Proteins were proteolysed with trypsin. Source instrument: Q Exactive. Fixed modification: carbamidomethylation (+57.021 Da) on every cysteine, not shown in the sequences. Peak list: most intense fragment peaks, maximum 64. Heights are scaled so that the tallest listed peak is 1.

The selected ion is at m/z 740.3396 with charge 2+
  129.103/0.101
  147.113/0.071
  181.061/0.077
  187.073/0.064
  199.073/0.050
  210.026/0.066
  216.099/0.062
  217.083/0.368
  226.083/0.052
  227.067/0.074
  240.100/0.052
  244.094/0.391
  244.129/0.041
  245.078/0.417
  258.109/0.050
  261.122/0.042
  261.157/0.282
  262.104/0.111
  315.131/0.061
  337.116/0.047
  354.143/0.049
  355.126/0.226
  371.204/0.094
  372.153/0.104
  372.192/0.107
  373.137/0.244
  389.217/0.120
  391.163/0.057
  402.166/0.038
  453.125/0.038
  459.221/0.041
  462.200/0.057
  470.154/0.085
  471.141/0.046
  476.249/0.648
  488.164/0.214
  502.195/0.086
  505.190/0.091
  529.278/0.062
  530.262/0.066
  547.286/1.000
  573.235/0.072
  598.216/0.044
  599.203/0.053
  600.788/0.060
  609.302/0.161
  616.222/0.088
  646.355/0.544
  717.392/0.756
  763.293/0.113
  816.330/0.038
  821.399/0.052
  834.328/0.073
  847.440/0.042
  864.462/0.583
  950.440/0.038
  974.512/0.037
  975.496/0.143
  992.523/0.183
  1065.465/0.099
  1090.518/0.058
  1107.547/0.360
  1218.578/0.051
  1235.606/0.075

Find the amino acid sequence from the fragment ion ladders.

A neutral mass of 1478.665 Da follows from the precursor at m/z 740.3396 with charge 2+.

The y ions, taken from the C-terminus, build up from water plus a proton (19.018):
y1 147.113: +128.095 = K
y2 261.157: +114.044 = N
y3 389.217: +128.060 = Q
y4 476.249: +87.032 = S
y5 547.286: +71.037 = A
y6 646.355: +99.069 = V
y7 717.392: +71.037 = A
y8 864.462: +147.070 = F
y9 992.523: +128.061 = Q
y10 1107.547: +115.024 = D
y11 1235.606: +128.059 = Q
MH+ minus the last y ion: 244.07 = perhaps D + E (order unknown)

b ions in order from the N-terminus, measured from a proton (1.007):
b2 245.078: +244.071 = perhaps D + E, or M(+15.99) + P (order unknown)
b3 373.137: +128.059 = Q
b4 488.164: +115.027 = D
b5 616.222: +128.058 = Q
b6 763.293: +147.071 = F
b7 834.328: +71.035 = A

Reading, N- to C-terminus: <244.071>QDQFAVASQNK (unresolved stretches are given as masses).

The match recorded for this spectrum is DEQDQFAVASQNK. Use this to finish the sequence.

The gap of 244.071 is DE, calculated 244.070.
Its calculated mass is 1478.664 Da, and the precursor gives 1478.665.

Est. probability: 99%
Peaks accounted for: 147.113: y1 | 261.157: y2 | 389.217: y3 | 476.249: y4 | 547.286: y5 | 646.355: y6 | 717.392: y7 | 864.462: y8 | 992.523: y9 | 1107.547: y10 | 1235.606: y11 | 245.078: b2 | 373.137: b3 | 488.164: b4 | 616.222: b5 | 763.293: b6 | 834.328: b7 | 129.103: y1-H2O | 244.129: y2-NH3 | 371.204: y3-H2O | 372.192: y3-NH3 | 459.221: y4-NH3 | 529.278: y5-H2O | 530.262: y5-NH3 | 847.440: y8-NH3 | 974.512: y9-H2O | 975.496: y9-NH3 | 1090.518: y10-NH3 | 1218.578: y11-NH3 | 609.302: y11-H2O^2 | 227.067: b2-H2O | 355.126: b3-H2O | 470.154: b4-H2O | 471.141: b4-NH3 | 598.216: b5-H2O | 599.203: b5-NH3 | 217.083: a2 | 216.099: internal-SQ | 240.100: internal-EQ-H2O | 244.094: internal-QD | 258.109: internal-EQ | 372.153: internal-QDQ | 391.163: internal-DQF | 462.200: internal-DQFA